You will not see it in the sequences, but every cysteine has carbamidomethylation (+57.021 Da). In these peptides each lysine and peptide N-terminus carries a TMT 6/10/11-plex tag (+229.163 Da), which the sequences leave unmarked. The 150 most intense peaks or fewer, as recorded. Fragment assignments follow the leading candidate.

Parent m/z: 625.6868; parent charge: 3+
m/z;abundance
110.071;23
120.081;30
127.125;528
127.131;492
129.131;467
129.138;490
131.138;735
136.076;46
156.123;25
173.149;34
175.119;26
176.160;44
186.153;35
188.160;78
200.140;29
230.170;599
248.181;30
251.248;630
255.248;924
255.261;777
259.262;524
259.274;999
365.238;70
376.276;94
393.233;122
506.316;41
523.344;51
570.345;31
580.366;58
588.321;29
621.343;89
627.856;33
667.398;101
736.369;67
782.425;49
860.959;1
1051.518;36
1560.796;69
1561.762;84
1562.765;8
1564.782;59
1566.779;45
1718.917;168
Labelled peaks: y1 376.276, y2 523.344, y3 580.366, y4 667.398, y5 782.425, y6++ 570.345, y7++ 627.856, b1 393.233, b2 506.316, b3 621.343, b4 736.369, a1 365.238, Imm-F 120.081, Imm-Y 136.076, intact tag 230.170, reporter ion 127.125, reporter ion 127.131, reporter ion 129.131, reporter ion 129.138, reporter ion 131.138
Candidates:
1. YLDDKDSGFK - 0.90
Elemental formula: C77[13C]12H138N15[15N]3O25
Error: -0.4 ppm
Intensity explained: 47%
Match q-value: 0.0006
Species: Mytilus galloprovincialis
Precursor neutral mass: 1874.039 Da
Order not shown by the fragments: none

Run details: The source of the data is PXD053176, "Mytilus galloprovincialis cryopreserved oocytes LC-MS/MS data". Species of origin: Mytilus galloprovincialis. Experimental condition: material: oocytes; multiplexed conditions: seawater control, DMSO 1.5 M, ethylene glycol 1.5 M, each cryoprotectant with flash freezing or monitored slow freezing; fraction: 4. The protein sample was treated with trypsin for digestion. The mass spectrometer used for acquisition was LTQ Orbitrap Elite.